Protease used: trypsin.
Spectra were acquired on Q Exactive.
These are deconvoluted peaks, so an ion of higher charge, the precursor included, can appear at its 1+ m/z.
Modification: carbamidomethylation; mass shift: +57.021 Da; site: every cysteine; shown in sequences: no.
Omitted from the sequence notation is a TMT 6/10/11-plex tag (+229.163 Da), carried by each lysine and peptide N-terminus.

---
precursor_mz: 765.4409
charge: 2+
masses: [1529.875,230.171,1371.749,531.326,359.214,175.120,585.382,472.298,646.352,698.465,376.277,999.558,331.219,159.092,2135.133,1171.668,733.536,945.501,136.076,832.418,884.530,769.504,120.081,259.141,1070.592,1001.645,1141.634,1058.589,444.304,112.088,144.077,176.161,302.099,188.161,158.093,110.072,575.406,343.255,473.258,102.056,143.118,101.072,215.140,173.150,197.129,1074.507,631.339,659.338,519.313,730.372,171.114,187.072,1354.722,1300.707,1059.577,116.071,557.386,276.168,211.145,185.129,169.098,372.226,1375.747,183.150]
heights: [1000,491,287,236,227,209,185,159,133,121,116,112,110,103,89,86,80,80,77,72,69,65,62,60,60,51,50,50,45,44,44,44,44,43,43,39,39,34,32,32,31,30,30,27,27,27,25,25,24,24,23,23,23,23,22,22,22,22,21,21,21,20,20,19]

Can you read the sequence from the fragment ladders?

A neutral mass of 1528.867 Da follows from the precursor at m/z 765.4409 with charge 2+.

Reading the y ions from the C-terminus, with water plus a proton (19.018) as the start:
y1 175.120: +156.102 = R
y2 276.168: +101.048 = T
y(n) 531.326: +255.158 = perhaps R + V (order unknown)
y(n) 646.352: +115.026 = D
y(n) 832.418: +186.066 = perhaps W, or A + D, or E + G (order unknown)
y(n) 945.501: +113.083 = L/I
y(n) 1058.589: +113.088 = L/I
y(n) 1171.668: +113.079 = L/I
Delta (MH+ - last y): 358.21 = E with the terminal +229.16

Reading from the N-terminal end, the b series starts at a proton (1.007):
b1 359.214: +358.207 = E with the terminal +229.16
b2 472.298: +113.084 = L/I
b3 585.382: +113.084 = L/I
b4 698.465: +113.083 = L/I
b5 769.504: +71.039 = A
b6 884.530: +115.026 = D
b7 999.558: +115.028 = D
b8 1070.592: +71.034 = A
b9 1141.634: +71.042 = A
Gap from the last b ion to MH+ - H2O: 370.23 = a gap of unknown composition

From b 1141.634, y 276.168 and the neutral mass: 113.08 = L/I

The matched peptide is ELLLADDAALTR, calculated mass 1528.866 Da. Telling L from I takes more than these masses.

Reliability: secure
Assignments: 1529.875 parent, 230.171 cleaved tag, 531.326 y(5), 359.214 b(1), 175.120 y(1), 585.382 b(3), 472.298 b(2), 646.352 y(6), 698.465 b(4), 999.558 b(7), 331.219 a(1), 1171.668 y(11), 945.501 y(9), 832.418 y(8), 884.530 b(6), 769.504 b(5), 259.141 y(2)-NH3, 1070.592 b(8), 1141.634 b(9), 1058.589 y(10), 444.304 a(2), 112.088 imm R-NH3, 302.099 internal ADD, 158.093 y(1)-NH3, 473.258 y(9)++, 102.056 imm E, 215.140 internal LT, 197.129 internal LT-H2O, 187.072 internal AD, 557.386 a(3), 276.168 y(2), 185.129 internal LA, 372.226 y(3)-NH3